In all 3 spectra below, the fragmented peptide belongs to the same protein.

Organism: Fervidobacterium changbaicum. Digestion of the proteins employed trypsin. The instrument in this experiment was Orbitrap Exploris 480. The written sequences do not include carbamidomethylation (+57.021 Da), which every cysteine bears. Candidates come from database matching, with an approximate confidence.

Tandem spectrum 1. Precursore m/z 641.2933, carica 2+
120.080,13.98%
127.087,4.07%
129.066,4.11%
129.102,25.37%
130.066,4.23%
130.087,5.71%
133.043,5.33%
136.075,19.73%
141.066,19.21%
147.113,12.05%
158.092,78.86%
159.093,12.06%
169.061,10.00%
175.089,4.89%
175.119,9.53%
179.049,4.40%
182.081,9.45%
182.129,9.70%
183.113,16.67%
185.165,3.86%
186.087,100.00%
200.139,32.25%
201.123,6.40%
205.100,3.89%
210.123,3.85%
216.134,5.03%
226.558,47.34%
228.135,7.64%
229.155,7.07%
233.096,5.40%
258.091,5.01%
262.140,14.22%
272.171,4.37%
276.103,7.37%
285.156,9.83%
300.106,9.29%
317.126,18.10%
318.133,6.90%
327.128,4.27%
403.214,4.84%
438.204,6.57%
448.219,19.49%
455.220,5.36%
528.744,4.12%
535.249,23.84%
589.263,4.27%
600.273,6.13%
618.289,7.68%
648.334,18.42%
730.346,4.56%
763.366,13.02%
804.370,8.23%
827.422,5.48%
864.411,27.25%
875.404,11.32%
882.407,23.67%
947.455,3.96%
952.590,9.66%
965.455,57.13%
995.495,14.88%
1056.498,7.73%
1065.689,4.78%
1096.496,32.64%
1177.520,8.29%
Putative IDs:
1. NAMTTDLSWDK - 99%
Fragment ions:
  147.113 y1
  262.140 y2
  448.219 y3
  535.249 y4
  648.334 y5
  763.366 y6
  864.411 y7
  965.455 y8
  1096.496 y9
  186.087 b2
  317.126 b3
  129.102 y1-H2O
  130.087 y1-NH3
  947.455 y8-H2O
  169.061 b2-NH3
  300.106 b3-NH3
  158.092 a2
  183.113 int LS-H2O
  201.123 int LS
  205.100 int MT-CO
  233.096 int MT
  159.093 W immonium

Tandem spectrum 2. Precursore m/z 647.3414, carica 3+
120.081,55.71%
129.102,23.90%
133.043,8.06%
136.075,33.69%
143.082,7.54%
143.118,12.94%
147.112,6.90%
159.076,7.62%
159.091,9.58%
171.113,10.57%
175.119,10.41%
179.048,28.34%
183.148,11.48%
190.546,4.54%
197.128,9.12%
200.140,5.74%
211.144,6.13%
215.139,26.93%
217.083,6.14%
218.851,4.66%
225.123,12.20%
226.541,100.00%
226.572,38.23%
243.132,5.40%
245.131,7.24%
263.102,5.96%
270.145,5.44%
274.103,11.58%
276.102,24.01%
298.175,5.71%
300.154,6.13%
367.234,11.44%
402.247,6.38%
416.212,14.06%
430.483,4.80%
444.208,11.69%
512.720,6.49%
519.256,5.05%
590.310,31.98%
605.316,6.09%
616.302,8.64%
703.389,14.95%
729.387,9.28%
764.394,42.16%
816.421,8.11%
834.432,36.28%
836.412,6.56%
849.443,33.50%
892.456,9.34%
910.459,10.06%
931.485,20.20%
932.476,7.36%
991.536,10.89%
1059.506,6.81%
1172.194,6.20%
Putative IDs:
1. ELGLPERDVPMIGMINR - 99%
Fragment ions:
  175.119 y1
  402.247 y3
  590.310 y5
  703.389 y6
  834.432 y7
  931.485 y8
  764.394 y13^2+
  849.443 y15^2+
  243.132 b2
  300.154 b3
  910.459 b8
  225.123 b2-H2O
  892.456 b8-H2O
  215.139 a2

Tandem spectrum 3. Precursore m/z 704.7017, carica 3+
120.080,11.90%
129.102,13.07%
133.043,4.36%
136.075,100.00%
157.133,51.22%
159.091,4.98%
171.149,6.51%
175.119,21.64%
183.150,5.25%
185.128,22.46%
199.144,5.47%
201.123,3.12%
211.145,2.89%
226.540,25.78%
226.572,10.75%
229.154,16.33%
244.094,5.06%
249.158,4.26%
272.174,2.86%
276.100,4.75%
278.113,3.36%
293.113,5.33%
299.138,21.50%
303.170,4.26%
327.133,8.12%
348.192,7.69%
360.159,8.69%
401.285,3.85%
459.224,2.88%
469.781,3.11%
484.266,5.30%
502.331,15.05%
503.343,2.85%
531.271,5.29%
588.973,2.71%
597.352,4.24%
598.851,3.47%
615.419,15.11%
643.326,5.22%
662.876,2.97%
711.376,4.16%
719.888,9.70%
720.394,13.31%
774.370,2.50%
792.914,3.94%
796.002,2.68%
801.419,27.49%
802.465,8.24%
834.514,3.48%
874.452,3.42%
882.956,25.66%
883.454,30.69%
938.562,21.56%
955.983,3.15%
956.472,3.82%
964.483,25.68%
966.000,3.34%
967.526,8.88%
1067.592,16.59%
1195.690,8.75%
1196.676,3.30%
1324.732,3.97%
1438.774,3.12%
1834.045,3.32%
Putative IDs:
1. ALYYYNEKEHWITLIR - 99%
Fragment ions:
  175.119 y1
  401.285 y3
  502.331 y4
  615.419 y5
  938.562 y7
  469.781 y7^2+
  1067.592 y8
  1195.690 y9
  1324.732 y10
  662.876 y10^2+
  1438.774 y11
  719.888 y11^2+
  801.419 y12^2+
  882.956 y13^2+
  588.973 y13^3+
  964.483 y14^2+
  643.326 y14^3+
  185.128 b2
  348.192 b3
  711.376 y11-NH3^2+
  792.914 y12-NH3^2+
  874.452 y13-NH3^2+
  955.983 y14-NH3^2+
  157.133 a2
  244.094 int NE
  278.113 int YN
  299.138 int YY-CO
  327.133 int YY
  136.075 Y immonium
  159.091 W immonium
  720.394 y11^2+ isotope
  883.454 y13^2+ isotope

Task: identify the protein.
Glycogen synthase (glgA, A0ABX5QPQ4).

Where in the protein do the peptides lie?
ELGLPERDVPMIGMINR (290-306), ALYYYNEKEHWITLIR (441-456), NAMTTDLSWDK (457-467).

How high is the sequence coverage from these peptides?
Covered: 44 of 484 residues = 9%.